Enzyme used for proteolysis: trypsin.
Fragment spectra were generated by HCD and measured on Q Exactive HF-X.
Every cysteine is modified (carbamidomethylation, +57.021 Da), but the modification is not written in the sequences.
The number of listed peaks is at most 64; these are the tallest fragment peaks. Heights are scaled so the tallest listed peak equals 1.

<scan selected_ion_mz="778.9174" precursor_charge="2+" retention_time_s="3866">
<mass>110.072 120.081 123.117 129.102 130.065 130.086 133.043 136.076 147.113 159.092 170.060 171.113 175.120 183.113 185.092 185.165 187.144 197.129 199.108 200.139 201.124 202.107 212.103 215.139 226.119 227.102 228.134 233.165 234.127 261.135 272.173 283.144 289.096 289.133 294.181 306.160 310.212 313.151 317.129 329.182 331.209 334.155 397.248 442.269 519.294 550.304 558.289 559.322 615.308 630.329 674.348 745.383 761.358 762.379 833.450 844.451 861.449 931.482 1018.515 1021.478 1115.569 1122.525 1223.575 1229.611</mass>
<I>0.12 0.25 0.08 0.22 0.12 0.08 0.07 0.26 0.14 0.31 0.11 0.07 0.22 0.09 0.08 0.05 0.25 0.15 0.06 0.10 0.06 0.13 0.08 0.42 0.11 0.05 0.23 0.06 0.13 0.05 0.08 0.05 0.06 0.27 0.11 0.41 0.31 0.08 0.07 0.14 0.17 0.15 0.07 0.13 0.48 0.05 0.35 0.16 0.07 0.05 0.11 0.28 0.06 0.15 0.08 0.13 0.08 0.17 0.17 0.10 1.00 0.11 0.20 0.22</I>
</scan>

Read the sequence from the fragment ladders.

A neutral mass of 1555.820 Da follows from the precursor at m/z 778.9174 with charge 2+.

For the y series, read from the C-terminus and start from water plus a proton (19.018):
y1 175.120: +156.102 = R
y 331.209: +156.089 = a gap, perhaps R, or G + V
y 559.322: +228.113 = a gap, perhaps D + L/I, or E + V, or M + P
y 674.348: +115.026 = D
y 745.383: +71.035 = A
y 844.451: +99.068 = V
y 931.482: +87.031 = S
y 1018.515: +87.033 = S
y 1115.569: +97.054 = P
y 1229.611: +114.042 = N
From the last y ion to the intact peptide (MH+): 327.22 = a stretch of undetermined residues

b series, read from the N-terminus, beginning at a proton (1.007):
b2 215.139: +214.132 = a gap, perhaps L/I + T
b4 442.269: +227.130 = a gap, perhaps A + R, or L/I + N, or Q + V

Between the cleavages of b 215.139 and y 1229.611, by the precursor mass: 113.08 = L/I

Combined: {214.132}LNPSSVAD{228.113}{156.089}R. These steps give only the mass of each gap. Mass does not tell L from I, so L stands for either.

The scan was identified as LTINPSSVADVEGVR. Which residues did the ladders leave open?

214.132 Da is LT, whose residues add up to 214.132.
228.113 Da is VE, whose residues add up to 228.111.
156.089 Da is GV, whose residues add up to 156.090.
Total: 1555.821 Da calculated, 1555.820 Da from the precursor.

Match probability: 99%
Annotated peaks:
| m/z | ion |
|---|---|
| 175.120 | y1 |
| 331.209 | y3 |
| 559.322 | y5 |
| 674.348 | y6 |
| 745.383 | y7 |
| 844.451 | y8 |
| 931.482 | y9 |
| 1018.515 | y10 |
| 1115.569 | y11 |
| 558.289 | y11++ |
| 1229.611 | y12 |
| 615.308 | y12++ |
| 215.139 | b2 |
| 442.269 | b4 |
| 197.129 | b2-H2O |
| 310.212 | b3-H2O |
| 187.144 | a2 |
| 171.113 | internal VA |
| 185.092 | internal PS |
| 200.139 | internal IN-CO |
| 212.103 | internal NP |
| 228.134 | internal IN |
| 329.182 | internal TIN |